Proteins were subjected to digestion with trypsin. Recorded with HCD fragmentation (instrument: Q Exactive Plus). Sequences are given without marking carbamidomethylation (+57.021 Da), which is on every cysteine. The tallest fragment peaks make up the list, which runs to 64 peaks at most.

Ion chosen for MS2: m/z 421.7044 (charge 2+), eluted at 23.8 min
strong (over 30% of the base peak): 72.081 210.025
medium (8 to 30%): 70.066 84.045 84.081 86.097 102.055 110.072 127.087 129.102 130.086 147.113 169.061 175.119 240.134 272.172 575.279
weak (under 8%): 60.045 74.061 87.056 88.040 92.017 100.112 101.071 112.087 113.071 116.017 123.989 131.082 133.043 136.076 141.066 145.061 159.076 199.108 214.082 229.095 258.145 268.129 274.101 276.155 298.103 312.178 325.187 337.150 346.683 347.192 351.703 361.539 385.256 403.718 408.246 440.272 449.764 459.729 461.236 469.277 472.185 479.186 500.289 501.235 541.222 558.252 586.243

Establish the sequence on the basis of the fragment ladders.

The precursor appears at m/z 421.7044 with charge 2+; its neutral mass is 841.394 Da.

y ions: C-terminus first, starting mass water plus a proton (19.018):
y1 147.113: +128.095 = K
y2 276.155: +129.042 = E
y3 347.192: +71.037 = A
y4 461.236: +114.044 = N
y5 575.279: +114.043 = N
Last y ion to whole peptide (MH+): 267.12 = a gap that this step does not resolve

Take a proton (1.007) as the start and read the b series from the N-terminus:
b 169.061: +168.054 = a gap that this step does not resolve
b 268.129: +99.068 = V

Result: [gap 168.054]VNNAEK, incomplete where a mass is shown.

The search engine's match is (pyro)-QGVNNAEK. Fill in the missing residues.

- (pyro)-QG: calculated 168.053, observed 168.054
Calculated mass 841.393 Da; observed 841.394 Da.

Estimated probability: 0.99
Explained peaks: immonium V (72.081) | y1-H2O (129.102) | y1 (147.113) | immonium K-NH3 (84.081) | immonium E (102.055) | a1 (84.045) | a3 (240.134) | y1-NH3 (130.086) | y5 (575.279) | b2 (169.061) | y2-H2O (258.145) | y3 (347.192) | y4 (461.236) | y5-NH3 (558.252) | y2 (276.155) | immonium N (87.056) | a2 (141.066) | b5-NH3 (479.186) | immonium Q (101.071) | b3 (268.129)